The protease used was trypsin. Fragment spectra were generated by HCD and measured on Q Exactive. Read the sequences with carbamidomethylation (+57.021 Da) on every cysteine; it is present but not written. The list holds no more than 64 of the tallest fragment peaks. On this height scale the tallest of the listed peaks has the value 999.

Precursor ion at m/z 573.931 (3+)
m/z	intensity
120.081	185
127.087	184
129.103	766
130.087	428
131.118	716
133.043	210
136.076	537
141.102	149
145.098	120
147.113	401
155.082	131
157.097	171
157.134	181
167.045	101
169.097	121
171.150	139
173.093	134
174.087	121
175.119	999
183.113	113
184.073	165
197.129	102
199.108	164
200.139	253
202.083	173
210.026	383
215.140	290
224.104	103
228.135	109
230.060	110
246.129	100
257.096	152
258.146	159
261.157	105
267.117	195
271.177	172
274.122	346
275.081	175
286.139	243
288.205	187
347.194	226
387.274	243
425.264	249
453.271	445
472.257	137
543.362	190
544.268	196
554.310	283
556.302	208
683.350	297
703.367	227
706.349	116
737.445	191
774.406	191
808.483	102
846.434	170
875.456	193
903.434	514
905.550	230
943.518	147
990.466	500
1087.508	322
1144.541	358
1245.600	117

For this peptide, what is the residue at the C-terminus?
Residue: arginine (R).

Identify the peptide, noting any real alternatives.
1. LCNSTGPSGYEEHIR (prob. 99%)

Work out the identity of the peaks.
imm. C(cam) (133.043), imm. Y (136.076), y1 (175.119), a2 (246.129), y2-17 (271.177), b2 (274.122), y2 (288.205), y3 (425.264), y9(2+) (544.268), y4 (554.310), y5 (683.350), y7 (903.434), y8 (990.466), y9 (1087.508), y10 (1144.541), y11 (1245.600)